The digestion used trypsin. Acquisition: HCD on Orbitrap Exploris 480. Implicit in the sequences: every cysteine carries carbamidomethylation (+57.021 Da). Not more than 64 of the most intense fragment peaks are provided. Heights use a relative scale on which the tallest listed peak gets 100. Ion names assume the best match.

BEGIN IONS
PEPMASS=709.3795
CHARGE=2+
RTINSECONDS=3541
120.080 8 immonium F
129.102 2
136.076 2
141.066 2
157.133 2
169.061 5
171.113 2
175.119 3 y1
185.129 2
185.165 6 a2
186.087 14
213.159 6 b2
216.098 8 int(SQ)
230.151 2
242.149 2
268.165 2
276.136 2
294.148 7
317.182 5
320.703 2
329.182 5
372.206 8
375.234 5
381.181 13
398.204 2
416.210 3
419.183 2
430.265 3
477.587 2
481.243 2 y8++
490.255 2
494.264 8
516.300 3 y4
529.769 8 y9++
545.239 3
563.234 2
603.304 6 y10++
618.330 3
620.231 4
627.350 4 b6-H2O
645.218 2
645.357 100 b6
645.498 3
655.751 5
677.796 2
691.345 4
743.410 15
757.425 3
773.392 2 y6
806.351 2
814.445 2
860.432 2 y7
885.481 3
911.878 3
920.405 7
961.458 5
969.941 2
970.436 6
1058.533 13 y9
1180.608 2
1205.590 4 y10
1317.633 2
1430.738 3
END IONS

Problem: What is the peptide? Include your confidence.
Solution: {"LVFPTSQEPLMR": "99%"}

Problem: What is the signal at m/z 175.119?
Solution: m/z: 175.119 | Ion: y1 | Description: the last residue (R), charge 1+

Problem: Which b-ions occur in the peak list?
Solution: b2 and b6.